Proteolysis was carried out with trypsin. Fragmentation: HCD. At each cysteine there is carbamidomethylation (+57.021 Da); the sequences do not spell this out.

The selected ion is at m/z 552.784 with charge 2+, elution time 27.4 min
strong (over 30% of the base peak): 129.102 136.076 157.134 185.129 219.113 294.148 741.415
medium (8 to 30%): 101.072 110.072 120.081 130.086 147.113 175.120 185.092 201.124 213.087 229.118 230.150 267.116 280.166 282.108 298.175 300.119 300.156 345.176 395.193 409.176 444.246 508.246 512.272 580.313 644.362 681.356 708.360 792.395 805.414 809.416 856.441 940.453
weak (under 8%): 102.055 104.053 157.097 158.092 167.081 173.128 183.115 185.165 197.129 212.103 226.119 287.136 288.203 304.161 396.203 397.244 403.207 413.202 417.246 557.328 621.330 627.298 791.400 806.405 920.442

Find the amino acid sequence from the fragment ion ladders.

The neutral mass of the precursor (m/z 552.784, 2+) is 1103.553 Da.

y series read C-terminus first; origin at water plus a proton (19.018):
y1 147.113: +128.095 = K
y2 294.148: +147.035 = M(+15.99)
y3 409.176: +115.028 = D
y4 508.246: +99.070 = V
y5 621.330: +113.084 = L/I
y6 708.360: +87.030 = S
y7 805.414: +97.054 = P
y8 920.442: +115.028 = D
MH+ - last y ion: 184.12 = a gap that may be A + L/I (this step gives no order)

b ladder from the N-terminus, baseline proton = 1.007:
b2 185.129: +184.122 = a gap that may be A + L/I (this step gives no order)
b3 300.156: +115.027 = D

Partial sequence: [184.122]DPSLVDM(+15.99)K. I and L are not distinguished.

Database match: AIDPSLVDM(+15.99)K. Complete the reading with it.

184.122 = AI (calculated 184.121)
Total: 1103.553 Da calculated, 1103.553 Da from the precursor.

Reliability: near certain
Identified fragments: 147.113 [y1] | 294.148 [y2] | 409.176 [y3] | 508.246 [y4] | 621.330 [y5] | 708.360 [y6] | 805.414 [y7] | 403.207 [y7^2] | 920.442 [y8] | 185.129 [b2] | 300.156 [b3] | 129.102 [y1-H2O] | 130.086 [y1-NH3] | 230.150 [y2-CH4SO] | 345.176 [y3-CH4SO] | 444.246 [y4-CH4SO] | 557.328 [y5-CH4SO] | 644.362 [y6-CH4SO] | 741.415 [y7-CH4SO] | 856.441 [y8-CH4SO] | 940.453 [b9-H2O] | 157.134 [a2] | 280.166 [internal PSL-H2O] | 282.108 [internal DPS-H2O] | 298.175 [internal PSL] | 300.119 [internal DPS] | 397.244 [internal PSLV] | 413.202 [internal IDPS] | 512.272 [internal PSLVD] | 104.053 [immonium M]